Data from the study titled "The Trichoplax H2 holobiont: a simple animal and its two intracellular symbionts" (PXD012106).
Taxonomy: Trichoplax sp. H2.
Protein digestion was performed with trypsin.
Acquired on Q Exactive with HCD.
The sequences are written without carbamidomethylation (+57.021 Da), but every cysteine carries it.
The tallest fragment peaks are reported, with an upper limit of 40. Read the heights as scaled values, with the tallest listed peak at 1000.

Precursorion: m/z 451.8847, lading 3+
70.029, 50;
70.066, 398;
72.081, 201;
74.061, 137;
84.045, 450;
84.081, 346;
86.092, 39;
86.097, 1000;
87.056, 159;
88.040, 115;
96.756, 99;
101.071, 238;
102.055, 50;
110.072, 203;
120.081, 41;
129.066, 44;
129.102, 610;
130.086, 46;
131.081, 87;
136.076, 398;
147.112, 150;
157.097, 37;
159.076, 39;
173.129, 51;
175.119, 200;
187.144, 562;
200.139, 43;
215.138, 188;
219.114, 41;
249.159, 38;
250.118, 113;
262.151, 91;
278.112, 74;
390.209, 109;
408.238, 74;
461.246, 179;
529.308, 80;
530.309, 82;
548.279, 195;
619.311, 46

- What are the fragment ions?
  175.119: y1, 390.209: y3, 461.246: y4, 548.279: y5, 619.311: y6, 215.138: b2, 74.061: a1, 187.144: a2, 131.081: internal AS-CO, 159.076: internal AS, 250.118: internal NY-CO, 278.112: internal NY, 84.045: immonium Q-NH3, 86.097: immonium L/I, 87.056: immonium N, 88.040: immonium D, 101.071: immonium Q, 136.076: immonium Y

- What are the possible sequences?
  * TLNYDQASANTR, probability 99%

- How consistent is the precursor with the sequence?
  The expected m/z is 451.8846, making the error +0.2 ppm.

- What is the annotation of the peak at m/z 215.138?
  It is b2 at m/z 215.138: the first 2 residues (TL), charge 1+.

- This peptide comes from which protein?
  Lipase domain-containing protein (TRIADDRAFT_57870, B3S1S7, Trichoplax adhaerens), residues 107 to 118.